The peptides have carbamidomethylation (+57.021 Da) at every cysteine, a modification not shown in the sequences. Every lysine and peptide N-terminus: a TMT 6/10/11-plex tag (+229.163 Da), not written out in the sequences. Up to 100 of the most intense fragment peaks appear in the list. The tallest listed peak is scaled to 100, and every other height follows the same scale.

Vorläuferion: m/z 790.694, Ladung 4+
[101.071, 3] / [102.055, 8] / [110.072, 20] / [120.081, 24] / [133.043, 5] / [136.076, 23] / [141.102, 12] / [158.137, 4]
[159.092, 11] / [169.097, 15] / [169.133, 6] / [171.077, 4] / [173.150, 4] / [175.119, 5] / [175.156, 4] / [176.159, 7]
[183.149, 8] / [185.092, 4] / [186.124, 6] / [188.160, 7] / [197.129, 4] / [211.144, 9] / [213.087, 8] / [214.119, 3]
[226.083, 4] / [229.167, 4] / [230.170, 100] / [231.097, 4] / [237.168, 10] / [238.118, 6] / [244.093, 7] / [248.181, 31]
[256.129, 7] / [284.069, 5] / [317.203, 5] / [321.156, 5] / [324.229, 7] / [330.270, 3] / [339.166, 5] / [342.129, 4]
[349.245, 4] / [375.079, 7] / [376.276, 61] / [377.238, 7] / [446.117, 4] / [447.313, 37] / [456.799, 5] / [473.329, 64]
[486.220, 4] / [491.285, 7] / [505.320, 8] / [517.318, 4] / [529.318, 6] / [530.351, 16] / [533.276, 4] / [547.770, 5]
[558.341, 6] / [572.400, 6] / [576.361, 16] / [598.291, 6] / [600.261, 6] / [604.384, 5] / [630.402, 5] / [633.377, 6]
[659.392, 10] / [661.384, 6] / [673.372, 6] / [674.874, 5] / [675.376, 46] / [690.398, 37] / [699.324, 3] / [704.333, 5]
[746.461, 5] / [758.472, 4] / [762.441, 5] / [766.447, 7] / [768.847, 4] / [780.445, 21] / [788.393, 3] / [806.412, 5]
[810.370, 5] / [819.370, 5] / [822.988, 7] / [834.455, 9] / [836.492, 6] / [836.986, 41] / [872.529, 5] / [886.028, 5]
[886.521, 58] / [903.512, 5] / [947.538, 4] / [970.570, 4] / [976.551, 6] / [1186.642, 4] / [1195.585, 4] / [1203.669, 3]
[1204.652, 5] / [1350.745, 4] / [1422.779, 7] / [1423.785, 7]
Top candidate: SSEATTWKPLLVPASTENVNEAK - high
Mods: only the fixed ones; Molecular formula: C132[13C]12H234N31[15N]3O44; Share of listed intensity explained: 47%; Bond coverage: 13 of 22; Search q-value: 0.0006; Protein: Inter-alpha-trypsin inhibitor heavy chain H4 (ITIH4, Q3T052); Protein positions: 317-339; Protein's organism: Bos taurus; Order taken from the database: S2-E3, A4-T6, W7-K8, P9-L10, P13-A14, S15-E17, N18-V19
Ions assigned: 102.055 [E immonium]; 159.092 [W immonium]; 230.170 [cleaved tag]; 238.118 [internal PAS-H2O]; 256.129 [internal PAS]; 317.203 [b1]; 324.229 [internal PLL]; 376.276 [y1]; 447.313 [y2]; 486.220 [internal PASTE]; 533.276 [b3]; 558.341 [y3-H2O]; 576.361 [y3]; 600.261 [internal PASTEN]; 673.372 [y4-NH3]; 675.376 [b8++]; 690.398 [y4]; 780.445 [b10++]; 788.393 [b6-H2O]; 806.412 [b6]; 836.986 [b11++]; 886.521 [b12++]; 903.512 [y6]; 970.570 [b14++]

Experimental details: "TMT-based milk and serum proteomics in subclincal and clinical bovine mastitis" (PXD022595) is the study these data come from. The sample is from Bos taurus. The sample: material: serum. Protein digestion was performed with trypsin. For these measurements the instrument was Q Exactive.